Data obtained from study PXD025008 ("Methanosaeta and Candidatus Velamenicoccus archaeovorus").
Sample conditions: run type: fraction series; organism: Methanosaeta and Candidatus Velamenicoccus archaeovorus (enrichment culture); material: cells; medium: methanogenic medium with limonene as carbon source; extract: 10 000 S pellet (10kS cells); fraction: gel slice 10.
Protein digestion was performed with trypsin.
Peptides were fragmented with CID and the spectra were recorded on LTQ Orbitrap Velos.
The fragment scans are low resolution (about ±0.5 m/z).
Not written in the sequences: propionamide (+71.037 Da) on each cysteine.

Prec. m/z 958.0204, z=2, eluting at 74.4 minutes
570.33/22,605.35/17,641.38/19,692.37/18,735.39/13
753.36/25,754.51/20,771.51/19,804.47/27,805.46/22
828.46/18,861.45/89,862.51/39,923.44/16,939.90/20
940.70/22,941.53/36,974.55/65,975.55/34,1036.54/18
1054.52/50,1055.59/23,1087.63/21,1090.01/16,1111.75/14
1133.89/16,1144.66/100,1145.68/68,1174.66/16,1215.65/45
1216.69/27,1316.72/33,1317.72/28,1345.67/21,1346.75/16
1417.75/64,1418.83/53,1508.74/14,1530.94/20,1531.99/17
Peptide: AGQGAITTAGILGYAYFLK, probability 0.99
Mods: none; Elemental formula: C90H139N21O25; Theoretical neutral mass: 1914.0251 Da; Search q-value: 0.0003; Residues whose order the peaks leave open: A1-A5, F17-K19
Peak annotations: 570.33 [y4], 641.38 [y5], 753.36 [b9-H2O], 771.51 [b9], 804.47 [y6], 828.46 [b10], 861.45 [y7], 862.51 [y7 iso1], 923.44 [b11-H2O], 941.53 [b11], 974.55 [y8], 975.55 [y8 iso1], 1036.54 [b12-H2O], 1054.52 [b12], 1055.59 [b12 iso1], 1087.63 [y9], 1111.75 [b13], 1144.66 [y10], 1145.68 [y10 iso1], 1215.65 [y11], 1216.69 [y11 iso1], 1316.72 [y12], 1317.72 [y12 iso1], 1345.67 [b15], 1346.75 [b15 iso1], 1417.75 [y13], 1418.83 [y13 iso1], 1508.74 [b16], 1530.94 [y14], 1531.99 [y14 iso1]